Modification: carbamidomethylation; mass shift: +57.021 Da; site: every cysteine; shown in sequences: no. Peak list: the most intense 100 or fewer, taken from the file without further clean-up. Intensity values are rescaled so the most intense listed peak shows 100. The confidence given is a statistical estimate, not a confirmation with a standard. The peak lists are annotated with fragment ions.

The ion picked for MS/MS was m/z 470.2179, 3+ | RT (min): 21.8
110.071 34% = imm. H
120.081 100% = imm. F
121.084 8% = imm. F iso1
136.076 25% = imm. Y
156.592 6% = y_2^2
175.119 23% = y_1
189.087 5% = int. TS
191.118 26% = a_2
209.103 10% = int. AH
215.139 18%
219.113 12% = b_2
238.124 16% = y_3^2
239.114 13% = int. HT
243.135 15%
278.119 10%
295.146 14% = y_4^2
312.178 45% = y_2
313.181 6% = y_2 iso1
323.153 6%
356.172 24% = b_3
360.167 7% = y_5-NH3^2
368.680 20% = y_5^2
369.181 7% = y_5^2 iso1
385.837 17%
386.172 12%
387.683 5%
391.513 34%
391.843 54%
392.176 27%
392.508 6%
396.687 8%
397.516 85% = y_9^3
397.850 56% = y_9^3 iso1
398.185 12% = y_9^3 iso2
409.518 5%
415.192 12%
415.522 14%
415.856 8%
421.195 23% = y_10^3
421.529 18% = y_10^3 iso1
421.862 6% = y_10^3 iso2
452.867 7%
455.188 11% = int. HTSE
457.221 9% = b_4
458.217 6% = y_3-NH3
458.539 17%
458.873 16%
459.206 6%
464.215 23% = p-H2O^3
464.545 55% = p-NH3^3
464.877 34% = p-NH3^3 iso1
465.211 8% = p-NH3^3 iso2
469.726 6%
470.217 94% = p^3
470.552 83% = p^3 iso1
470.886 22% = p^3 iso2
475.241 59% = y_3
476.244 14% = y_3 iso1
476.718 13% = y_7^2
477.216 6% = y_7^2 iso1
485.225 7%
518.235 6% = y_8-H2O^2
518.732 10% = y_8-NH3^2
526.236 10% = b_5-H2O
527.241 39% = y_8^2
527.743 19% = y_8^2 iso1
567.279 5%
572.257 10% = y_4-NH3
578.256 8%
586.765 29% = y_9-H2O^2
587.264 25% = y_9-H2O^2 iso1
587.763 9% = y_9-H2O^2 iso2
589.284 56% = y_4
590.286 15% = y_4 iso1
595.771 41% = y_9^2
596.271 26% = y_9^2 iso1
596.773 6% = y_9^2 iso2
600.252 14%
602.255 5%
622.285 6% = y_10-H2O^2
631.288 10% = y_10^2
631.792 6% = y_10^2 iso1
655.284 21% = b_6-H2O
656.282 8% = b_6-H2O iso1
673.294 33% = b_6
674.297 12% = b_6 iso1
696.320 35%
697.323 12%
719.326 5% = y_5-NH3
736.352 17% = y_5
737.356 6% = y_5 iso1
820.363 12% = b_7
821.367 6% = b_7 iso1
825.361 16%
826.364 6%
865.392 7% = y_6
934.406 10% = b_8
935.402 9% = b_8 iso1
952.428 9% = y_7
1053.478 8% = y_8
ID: FAHTSEFNYHR
Certainty: high, 99%
Molecular formula: C64H85N19O18; Theoretical neutral mass: 1407.6320 Da; Bonds covered: 10 of 10; Observed mass: 1407.632 Da

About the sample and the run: Recorded for this sample: run type: standard. Dissociation method: HCD. No biological sample was used; the peptides were synthesised.